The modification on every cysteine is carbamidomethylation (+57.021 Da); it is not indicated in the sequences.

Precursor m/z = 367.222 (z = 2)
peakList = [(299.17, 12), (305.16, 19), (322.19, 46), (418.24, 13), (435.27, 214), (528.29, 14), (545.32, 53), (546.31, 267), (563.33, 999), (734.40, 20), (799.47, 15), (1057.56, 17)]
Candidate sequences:
- GLAGLFR - 50%
- GIAGLFR - 50%
Observed mass: 732.429 Da
What each peak is (best match): 322.19 is y2; 435.27 is y3; 563.33 is y5; 299.17 is b4; 305.16 is y2-NH3; 418.24 is y3-NH3; 546.31 is y5-NH3

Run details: Digest: trypsin. These spectra were measured on timsTOF Pro.